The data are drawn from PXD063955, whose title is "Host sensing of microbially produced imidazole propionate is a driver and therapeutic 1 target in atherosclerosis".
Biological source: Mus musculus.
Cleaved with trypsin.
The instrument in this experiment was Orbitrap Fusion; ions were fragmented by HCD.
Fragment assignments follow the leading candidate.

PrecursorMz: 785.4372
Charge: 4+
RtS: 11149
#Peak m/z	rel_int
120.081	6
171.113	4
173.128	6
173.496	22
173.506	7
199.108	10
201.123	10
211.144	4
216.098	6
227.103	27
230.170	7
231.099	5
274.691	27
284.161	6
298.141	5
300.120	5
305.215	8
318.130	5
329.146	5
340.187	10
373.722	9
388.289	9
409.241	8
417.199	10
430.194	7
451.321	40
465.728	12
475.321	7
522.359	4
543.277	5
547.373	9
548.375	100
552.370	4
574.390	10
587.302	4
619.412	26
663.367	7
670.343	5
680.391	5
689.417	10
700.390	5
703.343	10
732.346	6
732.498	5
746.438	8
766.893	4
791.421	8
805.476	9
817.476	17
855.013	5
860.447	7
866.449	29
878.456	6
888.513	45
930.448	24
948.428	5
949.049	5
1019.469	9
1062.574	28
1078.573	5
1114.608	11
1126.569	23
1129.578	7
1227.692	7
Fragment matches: 173.13 = a2, 201.12 = b2, 274.69 = y2++, 284.16 = b3-H2O, 300.12 = int. STE-H2O, 305.22 = cleaved tag, 318.13 = int. STE, 329.15 = int. NVD, 417.20 = int. STEV, 430.19 = int. TNVD, 451.32 = y1, 548.38 = y2, 587.30 = b6, 619.41 = y3, 663.37 = int. DK(+304.21)D, 700.39 = b7, 732.50 = y4, 791.42 = int. DK(+304.21)DQ, 805.48 = y9++, 855.01 = y10++, 949.05 = y12++, 1129.58 = b11
Plausible peptides:
  ISTEVGITNVDLSTVDK(+304.21)DQSIAPK(+304.21) (90%)
PTMs: a TMTpro tag on K17 and a TMTpro tag on K24; Molecular formula: C124[13C]14H234N30[15N]4O47; Calculated mass: 3137.7317 Da; Precursor mass error: -3.8 ppm; Matched intensity: 41%; Precursor neutral mass: 3137.720 Da